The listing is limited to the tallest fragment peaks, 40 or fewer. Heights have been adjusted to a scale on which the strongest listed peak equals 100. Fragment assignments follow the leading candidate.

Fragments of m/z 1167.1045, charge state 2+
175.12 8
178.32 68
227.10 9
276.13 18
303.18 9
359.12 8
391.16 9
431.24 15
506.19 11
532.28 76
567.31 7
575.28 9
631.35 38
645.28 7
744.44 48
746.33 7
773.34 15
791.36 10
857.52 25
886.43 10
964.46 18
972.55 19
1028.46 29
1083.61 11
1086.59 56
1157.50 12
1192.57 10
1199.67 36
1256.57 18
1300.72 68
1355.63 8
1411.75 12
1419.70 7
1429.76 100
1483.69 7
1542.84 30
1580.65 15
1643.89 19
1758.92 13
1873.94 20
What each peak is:
y(1) +R: 175.12
y(2) +Q: 303.18
y(3) +Q: 431.24
y(4) +T: 532.28
y(5) +V: 631.35
y(6) +L: 744.44
y(7) +I: 857.52
y(8) +D: 972.55
y(9) +N: 1086.59
y(10) +L: 1199.67
y(11) +T: 1300.72
y(12) +E: 1429.76
y(13) +I: 1542.84
y(14) +T: 1643.89
y(15) +D: 1758.92
y(16) +D: 1873.94
b(5): 575.28
b(7) +DT: 791.36
y(12)-H2O: 1411.75
b(7)-H2O: 773.34
b(8)-H2O: 886.43
int FQ: 276.13
int QDD: 359.12
int FQD: 391.16
int FQDD: 506.19
Sequences that fit:
  LAFQDDTIETLNDILVTQQR (99%)
Modified residues: none; Calculated mass: 2332.1911 Da; Intensity explained: 75%; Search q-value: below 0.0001; Precursor neutral mass: 2332.194 Da; Order not fixed by the main ion series: L1-Q4
Another precursor seems to contribute: MNHYVTPDLC(cam)DAYPELVQVVEPM(ox)FSNFGGR (3+), giving b(5) 645.28, b(6) 746.33, y(9) 1028.46, y(10) 1157.50, y(11) 1256.57, y(12) 1355.63, y(13) 1483.69, b(13) 1580.65

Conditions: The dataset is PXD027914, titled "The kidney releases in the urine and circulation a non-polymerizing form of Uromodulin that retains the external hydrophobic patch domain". Conditions of this sample: organism: Homo sapiens; method: Orbitrap Fusion Lumos, trypsin digest, EThcD. Digest: trypsin. For these spectra the fragmentation method was HCD.